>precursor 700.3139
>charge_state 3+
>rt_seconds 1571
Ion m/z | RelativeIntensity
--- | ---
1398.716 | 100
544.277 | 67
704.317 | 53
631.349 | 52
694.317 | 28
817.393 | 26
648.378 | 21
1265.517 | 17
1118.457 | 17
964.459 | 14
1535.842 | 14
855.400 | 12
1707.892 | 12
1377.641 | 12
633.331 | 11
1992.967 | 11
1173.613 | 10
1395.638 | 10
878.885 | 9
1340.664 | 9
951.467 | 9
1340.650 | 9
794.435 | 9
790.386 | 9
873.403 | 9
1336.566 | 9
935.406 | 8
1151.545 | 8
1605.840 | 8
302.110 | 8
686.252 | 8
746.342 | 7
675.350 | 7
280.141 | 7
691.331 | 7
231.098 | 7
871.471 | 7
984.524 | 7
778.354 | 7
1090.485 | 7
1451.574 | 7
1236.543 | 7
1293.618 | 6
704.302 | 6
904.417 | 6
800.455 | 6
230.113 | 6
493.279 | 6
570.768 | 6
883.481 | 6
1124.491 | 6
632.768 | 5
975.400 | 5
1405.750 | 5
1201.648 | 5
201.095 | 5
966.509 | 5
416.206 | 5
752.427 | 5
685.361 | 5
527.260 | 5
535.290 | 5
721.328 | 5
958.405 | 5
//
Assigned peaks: 230.113 b2+ | 493.279 b5-H2O+ | 527.260 y5-NH3+ | 544.277 y5+ | 632.768 b11-H2O++ | 694.317 precursor-H2O+++ | 704.317 y6+ | 746.342 b7-NH3+ | 778.354 b13++ | 817.393 y7+ | 855.400 b15++ | 878.885 y15++ | 935.406 y16++ | 958.405 b9-NH3+ | 964.459 y8+ | 1118.457 b10-NH3+ | 1124.491 y9+ | 1265.517 b11-NH3+ | 1336.566 y11+ | 1377.641 b12-H2O+ | 1395.638 b12+ | 1451.574 y12+
Top candidate: QTLPAHDPDC[Carbamidomethyl]FLC[Carbamidomethyl]PGNTR
Reliability: secure, 99%
Other possibilities: none
Modifications: carbamidomethylation on C10 and carbamidomethylation on C13
Precursor mass error: -7.7 ppm
Bond coverage: 10 of 17
Observed mass: 2097.920 Da
Order taken from the database: Q1-T2, P4-H6, P8-D9, P14-G15, N16-R18

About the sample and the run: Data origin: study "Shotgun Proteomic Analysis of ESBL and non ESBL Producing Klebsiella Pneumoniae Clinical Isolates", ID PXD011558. The sample comes from Klebsiella pneumoniae subsp. pneumoniae KP5-1. Proteins were cut into peptides with trypsin. Instrument | TripleTOF 5600.